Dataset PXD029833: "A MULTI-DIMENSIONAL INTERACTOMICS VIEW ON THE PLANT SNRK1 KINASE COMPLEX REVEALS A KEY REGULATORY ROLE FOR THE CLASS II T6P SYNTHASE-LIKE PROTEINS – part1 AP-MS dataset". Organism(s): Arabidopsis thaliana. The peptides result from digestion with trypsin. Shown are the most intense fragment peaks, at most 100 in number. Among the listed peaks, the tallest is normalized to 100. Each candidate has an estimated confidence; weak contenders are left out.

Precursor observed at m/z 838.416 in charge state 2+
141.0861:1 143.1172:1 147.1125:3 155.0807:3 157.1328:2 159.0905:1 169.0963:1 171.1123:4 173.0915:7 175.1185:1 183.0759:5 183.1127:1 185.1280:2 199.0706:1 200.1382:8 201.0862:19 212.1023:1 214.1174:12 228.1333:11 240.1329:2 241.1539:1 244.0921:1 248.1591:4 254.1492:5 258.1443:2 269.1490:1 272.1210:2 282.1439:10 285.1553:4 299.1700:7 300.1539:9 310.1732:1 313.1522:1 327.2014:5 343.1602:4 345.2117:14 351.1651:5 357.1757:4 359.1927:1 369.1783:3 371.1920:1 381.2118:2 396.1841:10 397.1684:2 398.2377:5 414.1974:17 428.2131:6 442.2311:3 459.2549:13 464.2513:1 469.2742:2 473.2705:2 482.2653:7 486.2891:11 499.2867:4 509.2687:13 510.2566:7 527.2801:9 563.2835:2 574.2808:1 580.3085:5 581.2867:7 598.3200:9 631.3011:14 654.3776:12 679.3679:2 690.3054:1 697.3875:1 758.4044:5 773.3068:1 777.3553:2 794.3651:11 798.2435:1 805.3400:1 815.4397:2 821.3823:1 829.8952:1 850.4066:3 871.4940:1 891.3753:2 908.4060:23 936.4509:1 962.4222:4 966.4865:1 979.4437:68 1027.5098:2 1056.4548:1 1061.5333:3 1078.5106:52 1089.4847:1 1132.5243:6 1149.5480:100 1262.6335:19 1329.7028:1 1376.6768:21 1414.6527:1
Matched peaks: 143.1172 = internal AV-CO; 147.1125 = y1; 157.1328 = internal IA-CO; 171.1123 = internal AV; 173.0915 = a2; 183.0759 = b2-H2O; 185.1280 = internal IA; 200.1382 = internal NI-CO; 201.0862 = b2; 212.1023 = internal NP; 214.1174 = internal VN; 228.1333 = internal NI; 248.1591 = y2; 282.1439 = b3-H2O; 285.1553 = internal AVN; 299.1700 = internal NIA; 300.1539 = b3; 313.1522 = internal NPT; 327.2014 = y3-H2O; 345.2117 = y3; 396.1841 = b4-H2O; 397.1684 = b4-NH3; 398.2377 = internal AVNI; 414.1974 = b4; 442.2311 = y4-NH3; 459.2549 = y4; 499.2867 = a5; 509.2687 = b5-H2O; 510.2566 = b5-NH3; 527.2801 = b5; 574.2808 = y5; 580.3085 = b6-H2O; 581.2867 = b6-NH3; 598.3200 = b6; 631.3011 = y6; 679.3679 = b7-H2O; 697.3875 = b7; 794.3651 = y7; 829.8952 = parent-NH3++; 891.3753 = y8-NH3; 908.4060 = y8; 962.4222 = y9-NH3; 979.4437 = y9; 1027.5098 = b10-H2O; 1078.5106 = y10; 1132.5243 = y11-NH3; 1149.5480 = y11; 1262.6335 = y12; 1376.6768 = y13
Candidate sequences:
1. EAVNIAVANYGDNPTK	firm, 99%
Chemical formula: C72H114N20O26 | Calculated monoisotopic mass: 1674.8213 Da | Share of listed intensity explained: 82% | Bonds covered: 14 of 15 | Precursor neutral mass: 1674.817 Da | Order not shown by the fragments: E1-A2